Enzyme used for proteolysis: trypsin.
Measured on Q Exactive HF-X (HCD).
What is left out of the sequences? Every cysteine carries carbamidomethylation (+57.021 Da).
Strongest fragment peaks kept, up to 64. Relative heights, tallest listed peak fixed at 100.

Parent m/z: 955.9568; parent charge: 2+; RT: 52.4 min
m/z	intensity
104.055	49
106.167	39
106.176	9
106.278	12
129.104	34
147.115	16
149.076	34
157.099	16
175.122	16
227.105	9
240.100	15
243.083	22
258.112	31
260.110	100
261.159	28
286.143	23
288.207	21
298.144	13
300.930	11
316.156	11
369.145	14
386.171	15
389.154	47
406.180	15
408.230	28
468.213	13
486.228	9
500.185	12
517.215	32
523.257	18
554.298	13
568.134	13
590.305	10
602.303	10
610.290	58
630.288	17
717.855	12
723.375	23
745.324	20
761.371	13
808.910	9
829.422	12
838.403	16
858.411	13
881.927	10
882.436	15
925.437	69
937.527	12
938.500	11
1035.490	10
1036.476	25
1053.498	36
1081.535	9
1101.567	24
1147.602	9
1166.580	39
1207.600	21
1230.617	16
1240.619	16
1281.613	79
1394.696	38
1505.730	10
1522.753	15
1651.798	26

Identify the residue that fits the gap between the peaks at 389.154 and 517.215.
It works out to 128.061, which fits glutamine (Q) (residue mass 128.059).

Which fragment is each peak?
y1 +K: 147.12
y2 +N: 261.16
y3 +F: 408.23
y4 +D: 523.26
y5 +S: 610.29
y6 +I: 723.38
y7 +D: 838.40
y8 +S: 925.44
y9 +Q: 1053.50
y10 +L: 1166.58
y11 +D: 1281.61
y12 +L: 1394.70
y13 +Q: 1522.75
y14 +E: 1651.80
b2 +MQ: 260.11
b3 +E: 389.15
b4 +Q: 517.22
b6 +LD: 745.32
b7 +L: 858.41
y1-H2O: 129.10
y9-H2O: 1035.49
y9-NH3: 1036.48
y13-NH3: 1505.73
y15-NH3²⁺: 881.93
b2-NH3: 243.08
b4-NH3: 500.19
int. QE-H2O: 240.10
int. QE: 258.11
int. SDI-H2O: 298.14
int. SDI: 316.16
int. QEQ: 386.17
int. EQLD: 486.23
Imm-M: 104.06
y15-NH3²⁺ isotope: 882.44

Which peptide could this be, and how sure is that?
MQEQLDLQSDISDFNK
Est. probability: 0.99
Apparently also in the isolation window: GVEVWLDRDHPESIEGGDELVLNER/3 at m/z 955.15, with b2 157.10, y1 175.12, b3 286.14, y10 1101.57, b10 1207.60, y11 1230.62